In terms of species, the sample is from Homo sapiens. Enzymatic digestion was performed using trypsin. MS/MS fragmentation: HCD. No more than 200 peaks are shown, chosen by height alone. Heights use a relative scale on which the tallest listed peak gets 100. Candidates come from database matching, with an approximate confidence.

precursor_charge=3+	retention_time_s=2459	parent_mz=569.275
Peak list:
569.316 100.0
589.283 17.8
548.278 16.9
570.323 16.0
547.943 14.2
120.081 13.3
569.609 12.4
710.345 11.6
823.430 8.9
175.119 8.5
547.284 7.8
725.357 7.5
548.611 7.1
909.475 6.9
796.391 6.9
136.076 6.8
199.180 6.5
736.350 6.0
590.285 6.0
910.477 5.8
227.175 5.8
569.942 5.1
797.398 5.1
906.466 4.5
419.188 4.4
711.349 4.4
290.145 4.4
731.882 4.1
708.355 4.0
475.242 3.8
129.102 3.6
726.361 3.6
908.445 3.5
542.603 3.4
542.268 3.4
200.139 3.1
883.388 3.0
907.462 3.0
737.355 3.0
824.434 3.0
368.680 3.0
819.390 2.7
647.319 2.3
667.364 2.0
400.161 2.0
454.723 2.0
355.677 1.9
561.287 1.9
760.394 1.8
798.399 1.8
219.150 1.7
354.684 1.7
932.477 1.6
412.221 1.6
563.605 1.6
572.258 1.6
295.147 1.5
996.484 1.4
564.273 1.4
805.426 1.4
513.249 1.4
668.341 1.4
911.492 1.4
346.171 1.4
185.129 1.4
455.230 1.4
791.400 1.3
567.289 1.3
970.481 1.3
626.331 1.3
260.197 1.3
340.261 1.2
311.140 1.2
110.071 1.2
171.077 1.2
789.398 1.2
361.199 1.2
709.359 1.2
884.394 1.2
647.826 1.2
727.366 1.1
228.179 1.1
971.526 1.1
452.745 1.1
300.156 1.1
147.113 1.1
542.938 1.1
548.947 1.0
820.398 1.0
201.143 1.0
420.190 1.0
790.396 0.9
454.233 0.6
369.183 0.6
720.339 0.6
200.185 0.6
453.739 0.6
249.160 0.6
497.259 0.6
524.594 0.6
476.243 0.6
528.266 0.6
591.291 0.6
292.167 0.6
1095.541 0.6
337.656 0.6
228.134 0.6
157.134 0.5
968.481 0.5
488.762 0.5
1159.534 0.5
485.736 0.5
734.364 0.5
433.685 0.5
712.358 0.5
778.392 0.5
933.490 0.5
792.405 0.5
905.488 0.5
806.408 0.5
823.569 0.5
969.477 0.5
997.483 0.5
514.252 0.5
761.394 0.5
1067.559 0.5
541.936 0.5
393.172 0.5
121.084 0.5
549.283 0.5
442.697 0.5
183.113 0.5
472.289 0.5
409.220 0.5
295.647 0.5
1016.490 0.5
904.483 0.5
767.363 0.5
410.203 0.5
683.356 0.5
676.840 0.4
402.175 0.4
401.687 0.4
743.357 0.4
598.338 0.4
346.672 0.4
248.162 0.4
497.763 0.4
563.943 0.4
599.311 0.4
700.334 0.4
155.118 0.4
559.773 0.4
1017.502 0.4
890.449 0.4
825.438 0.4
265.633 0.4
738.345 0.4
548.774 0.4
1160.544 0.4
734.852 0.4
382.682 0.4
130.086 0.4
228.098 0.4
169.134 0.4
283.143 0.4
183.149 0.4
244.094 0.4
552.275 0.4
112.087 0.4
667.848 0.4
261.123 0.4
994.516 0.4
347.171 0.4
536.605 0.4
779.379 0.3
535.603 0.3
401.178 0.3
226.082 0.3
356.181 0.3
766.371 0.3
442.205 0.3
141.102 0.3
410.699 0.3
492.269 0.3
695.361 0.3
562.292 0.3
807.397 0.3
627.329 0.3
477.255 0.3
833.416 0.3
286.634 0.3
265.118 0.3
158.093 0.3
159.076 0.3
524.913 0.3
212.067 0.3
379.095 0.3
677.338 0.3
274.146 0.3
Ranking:
  RGFNNFM[Oxidation]LYKEDR (0.99)
Mods: oxidation on M7
Chemical formula: C75H112N22O22S
Matched intensity: 41%
Backbone bonds with an ion: 10 of 12
From protein: Killer cell immunoglobulin-like receptor 3DL2 (KIR3DL2, P43630)
Residues: 53-65
Taxon: Homo sapiens
Order taken from the database: R1-F3
Annotated peaks: 112.087 = imm. R-NH3, 120.081 = imm. F, 121.084 = imm. F isotope, 136.076 = imm. Y, 158.093 = y1-NH3, 175.119 = y1, 265.633 = y4-NH3++, 274.146 = y4++, 286.634 = b5-NH3++, 290.145 = y2, 292.167 = internal YK, 295.147 = b5++, 295.647 = b5++ isotope, 355.677 = y5++, 356.181 = y5++ isotope, 361.199 = b3, 368.680 = b6++, 369.183 = b6++ isotope, 401.178 = y3-H2O, 412.221 = y6++, 419.188 = y3, 420.190 = y3 isotope, 433.685 = b7-NH3++, 453.739 = y7-CH4SO++, 475.242 = b4, 476.243 = b4 isotope, 485.736 = y7++, 547.284 = y4, 547.943 = precursor-CH4SO+++, 548.278 = precursor-CH4SO+++ isotope, 548.611 = precursor-CH4SO+++ 2nd isotope, 548.947 = precursor-CH4SO+++ 3rd isotope, 561.287 = a5, 562.292 = a5 isotope, 563.605 = precursor-NH3+++, 563.943 = precursor-NH3+++ isotope, 572.258 = b5-NH3, 589.283 = b5, 590.285 = b5 isotope, 591.291 = b5 2nd isotope, 708.355 = a6, 709.359 = a6 isotope, 710.345 = y5, 711.349 = y5 isotope, 712.358 = y5 2nd isotope, 736.350 = b6, 737.355 = b6 isotope, 805.426 = y6-H2O, 806.408 = y6-NH3, 819.390 = b7-CH4SO, 820.398 = b7-CH4SO isotope, 823.430 = y6, 824.434 = y6 isotope, 825.438 = y6 2nd isotope, 883.388 = b7, 884.394 = b7 isotope, 906.466 = y7-CH4SO, 907.462 = y7-CH4SO isotope, 932.477 = b8-CH4SO, 1095.541 = b9-CH4SO, 1159.534 = b9, 1160.544 = b9 isotope